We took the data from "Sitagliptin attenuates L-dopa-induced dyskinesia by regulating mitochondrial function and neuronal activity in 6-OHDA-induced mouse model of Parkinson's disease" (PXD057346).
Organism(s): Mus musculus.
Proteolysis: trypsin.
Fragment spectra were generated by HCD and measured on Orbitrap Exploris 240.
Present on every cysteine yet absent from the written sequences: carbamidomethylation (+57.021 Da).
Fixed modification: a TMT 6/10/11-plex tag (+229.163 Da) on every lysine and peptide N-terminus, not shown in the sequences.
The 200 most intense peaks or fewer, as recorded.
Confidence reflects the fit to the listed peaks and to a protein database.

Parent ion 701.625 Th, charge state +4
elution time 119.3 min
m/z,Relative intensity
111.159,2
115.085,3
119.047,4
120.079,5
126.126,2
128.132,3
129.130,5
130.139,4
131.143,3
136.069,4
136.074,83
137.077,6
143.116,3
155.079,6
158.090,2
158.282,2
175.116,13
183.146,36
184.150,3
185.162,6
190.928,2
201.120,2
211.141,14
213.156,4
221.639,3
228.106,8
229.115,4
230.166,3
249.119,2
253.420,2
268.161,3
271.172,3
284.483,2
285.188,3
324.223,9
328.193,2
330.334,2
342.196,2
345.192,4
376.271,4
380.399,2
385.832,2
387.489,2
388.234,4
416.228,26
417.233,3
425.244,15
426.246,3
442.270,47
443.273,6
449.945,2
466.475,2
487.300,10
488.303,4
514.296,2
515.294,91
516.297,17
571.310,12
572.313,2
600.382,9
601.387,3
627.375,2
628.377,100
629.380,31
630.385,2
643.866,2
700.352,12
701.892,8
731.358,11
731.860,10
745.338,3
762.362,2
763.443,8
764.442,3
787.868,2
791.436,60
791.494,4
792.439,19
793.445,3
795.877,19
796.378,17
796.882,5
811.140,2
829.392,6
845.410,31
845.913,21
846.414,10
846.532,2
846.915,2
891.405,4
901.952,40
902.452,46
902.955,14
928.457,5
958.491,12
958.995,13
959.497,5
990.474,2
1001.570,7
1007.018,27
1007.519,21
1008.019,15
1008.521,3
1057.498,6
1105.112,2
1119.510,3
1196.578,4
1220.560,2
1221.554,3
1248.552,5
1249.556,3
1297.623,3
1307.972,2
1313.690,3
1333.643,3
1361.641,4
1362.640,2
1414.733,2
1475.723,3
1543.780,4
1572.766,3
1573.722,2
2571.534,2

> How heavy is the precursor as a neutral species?
It comes to 2802.471 Da, via (m/z − 1.00728) × 4.

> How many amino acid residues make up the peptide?
A total of 22 residues.

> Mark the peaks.
628.377 -> b4, 515.294 -> b3, 136.074 -> Imm-Y, 791.436 -> b5, 442.270 -> y4, 902.452 -> y15^2 iso1, 901.952 -> y15^2, 183.146 -> int PI-CO, 629.380 -> b4 iso1, 845.410 -> y14^2, 1007.018 -> y17^2, 416.228 -> b2, 1007.519 -> y17^2 iso1, 845.913 -> y14^2 iso1, 792.439 -> b5 iso1, 795.877 -> y13^2, 516.297 -> b3 iso1, 796.378 -> y13^2 iso1, 425.244 -> y4-NH3, 1008.019 -> y17^2 iso2, 211.141 -> int PI, 902.955 -> y15^2 iso2, 175.116 -> y1, 958.995 -> y16^2 iso1, 571.310 -> y5, 958.491 -> y16^2, 731.358 -> y12^2, 487.300 -> a3, 846.414 -> y14^2 iso2, 731.860 -> y12^2 iso1, 600.382 -> a4, 324.223 -> int PIL, 763.443 -> a5, 1001.570 -> b7, 1057.498 -> y9, 155.079 -> int PG, 443.273 -> y4 iso1, 185.162 -> int VI-CO, 137.077 -> Imm-Y iso1, 829.392 -> y7, 796.882 -> y13^2 iso2, 959.497 -> y16^2 iso2, 129.130 -> reporter ion, 928.457 -> y8, 120.079 -> Imm-F, 229.115 -> int VE, 130.139 -> reporter ion, 213.156 -> int VI, 345.192 -> b1, 388.234 -> a2, 488.303 -> a3 iso1, 1196.578 -> y10-NH3, 271.172 -> y2-NH3, 417.233 -> b2 iso1, 131.143 -> reporter ion, 793.445 -> b5 iso2, 184.150 -> int PI-CO iso1, 230.166 -> whole tag, 1008.521 -> y17^2 iso3, 601.387 -> a4 iso1, 426.246 -> y4-NH3 iso1, 268.161 -> int PGL, 1297.623 -> y11-NH3, 128.132 -> reporter ion, 764.442 -> a5 iso1, 221.639 -> y4^2, 249.119 -> int FT, 1573.722 -> y13-NH3, 630.385 -> b4 iso2, 846.915 -> y14^2 iso3, 158.090 -> y1-NH3, 328.193 -> y3-NH3, 572.313 -> y5 iso1, 342.196 -> int LVE, 201.120 -> int VE-CO, 126.126 -> reporter ion

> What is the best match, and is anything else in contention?
DAVIYPILVEFTREVEEEPGLR
ID confidence: 99%

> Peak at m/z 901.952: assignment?
The annotation at m/z 901.952 is y15^2, which stands for the last 15 residues (LVEFTREVEEEPGLR), charge 2+.

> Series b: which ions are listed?
b1, b2, b3, b4, b5 and b7.

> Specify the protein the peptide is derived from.
Hypoxia up-regulated protein 1 (Hyou1, Q9JKR6), residues 439 to 460.